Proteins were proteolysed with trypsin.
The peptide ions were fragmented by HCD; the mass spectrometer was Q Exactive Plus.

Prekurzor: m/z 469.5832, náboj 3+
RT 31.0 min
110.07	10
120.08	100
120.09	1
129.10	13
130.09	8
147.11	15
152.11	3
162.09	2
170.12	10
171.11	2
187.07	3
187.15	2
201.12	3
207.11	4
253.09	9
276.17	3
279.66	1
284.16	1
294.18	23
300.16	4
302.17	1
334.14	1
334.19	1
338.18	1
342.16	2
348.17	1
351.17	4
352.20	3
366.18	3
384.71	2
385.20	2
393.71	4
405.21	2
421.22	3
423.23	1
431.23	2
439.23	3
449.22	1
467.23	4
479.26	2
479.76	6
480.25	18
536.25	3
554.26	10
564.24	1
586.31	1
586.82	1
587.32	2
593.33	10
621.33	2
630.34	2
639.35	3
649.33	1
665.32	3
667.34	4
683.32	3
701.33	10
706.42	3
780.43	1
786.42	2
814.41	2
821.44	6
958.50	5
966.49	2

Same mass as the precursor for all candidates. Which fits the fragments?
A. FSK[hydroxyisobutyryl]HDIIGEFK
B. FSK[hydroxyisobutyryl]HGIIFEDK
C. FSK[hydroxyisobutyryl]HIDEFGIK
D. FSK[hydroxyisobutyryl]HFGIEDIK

A, that is, FSK[hydroxyisobutyryl]HDIIGEFK.

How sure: 0.90
Ions assigned: imm F (120.08) | y2 (294.18) | y4 (480.25) | y1 (147.11) | y1-H2O (129.10) | b5 (701.33) | y5 (593.33) | internal-SK[hydroxyisobutyryl]HD (554.26) | imm H (110.07) | internal-HD (253.09) | y1-NH3 (130.09) | y8^2 (479.76) | y7 (821.44) | y8 (958.50) | b5^2 (351.17) | a2 (207.11) | internal-IGE (300.16) | internal-K[hydroxyisobutyryl]HD (467.23) | y6 (706.42) | internal-HDI (366.18) | y2-H2O (276.17) | internal-SK[hydroxyisobutyryl]H-H2O (421.22) | internal-GE (187.07) | b5-H2O (683.32) | internal-SK[hydroxyisobutyryl]H (439.23) | internal-K[hydroxyisobutyryl]H (352.20) | b6 (814.41) | y10^2 (630.34) | y3-H2O (405.21) | b3-H2O (431.23) | internal-HDII (479.26) | b5-H2O^2 (342.16) | y10-H2O^2 (621.33) | a6 (786.42) | y9^2 isotope (587.32) | internal-SK[hydroxyisobutyryl] (302.17) | y3 (423.23) | y9^2 (586.82) | internal-GEF (334.14) | b4 (586.31) | internal-SK[hydroxyisobutyryl]-H2O (284.16)